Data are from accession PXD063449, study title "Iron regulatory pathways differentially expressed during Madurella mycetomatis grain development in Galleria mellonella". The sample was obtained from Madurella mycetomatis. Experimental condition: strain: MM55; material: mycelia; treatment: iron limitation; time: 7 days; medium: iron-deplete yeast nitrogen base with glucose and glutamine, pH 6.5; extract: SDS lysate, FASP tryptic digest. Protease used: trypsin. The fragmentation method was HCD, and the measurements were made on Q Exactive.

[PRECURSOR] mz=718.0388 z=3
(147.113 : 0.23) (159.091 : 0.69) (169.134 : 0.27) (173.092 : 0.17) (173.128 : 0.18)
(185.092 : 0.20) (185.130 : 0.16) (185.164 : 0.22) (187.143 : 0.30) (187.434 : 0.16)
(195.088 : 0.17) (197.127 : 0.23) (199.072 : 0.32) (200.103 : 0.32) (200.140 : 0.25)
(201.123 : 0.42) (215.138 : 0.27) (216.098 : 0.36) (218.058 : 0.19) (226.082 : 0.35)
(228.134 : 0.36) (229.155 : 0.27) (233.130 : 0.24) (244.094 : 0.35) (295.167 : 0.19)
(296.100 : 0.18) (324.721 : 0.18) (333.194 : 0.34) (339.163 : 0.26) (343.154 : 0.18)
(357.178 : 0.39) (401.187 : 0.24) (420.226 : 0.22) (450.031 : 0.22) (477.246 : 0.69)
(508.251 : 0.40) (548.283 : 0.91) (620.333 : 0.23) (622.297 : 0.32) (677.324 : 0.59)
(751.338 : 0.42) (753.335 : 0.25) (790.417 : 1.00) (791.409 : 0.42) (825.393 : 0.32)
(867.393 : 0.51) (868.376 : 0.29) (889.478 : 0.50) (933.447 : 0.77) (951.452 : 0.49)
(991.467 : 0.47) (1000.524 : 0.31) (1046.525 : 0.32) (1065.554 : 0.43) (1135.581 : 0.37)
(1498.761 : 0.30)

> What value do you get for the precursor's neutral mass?
Neutral mass = 3 × (m/z − 1.00728) = 2151.095 Da.

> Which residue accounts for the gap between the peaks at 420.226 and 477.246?
The spacing of 57.020 matches glycine (G), whose residue mass is 57.021.

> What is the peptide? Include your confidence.
NELAGHELSLAQVLEAGSWK, confident

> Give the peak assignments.
ion	m/z
y7+	790.417
y5+	548.283
b9-H2O+	933.447
y4+	477.246
imm. W	159.091
y6+	677.324
y8+	889.478
b9+	951.452
b7+	751.338
LS internal	201.123
b3+	357.178
b11+	1135.581
a2+	216.098
QV internal	228.134
b2-H2O+	226.082
b2+	244.094
y2+	333.194
b6+	622.297
AQ internal	200.103
b10-H2O+	1046.525
y9-NH3+	1000.524
y6++	339.163
QV-CO internal	200.140
y1+	147.113
y3+	420.226
LS-CO internal	173.128
GH internal	195.088
LA internal	185.130

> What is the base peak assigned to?
At m/z 790.417 the ion is y7+, which denotes the last 7 residues (LEAGSWK), charge 1+.

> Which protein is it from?
Uracil catabolism protein 4 (MMYC01_209440, A0A175VRQ6), residues 508 to 527.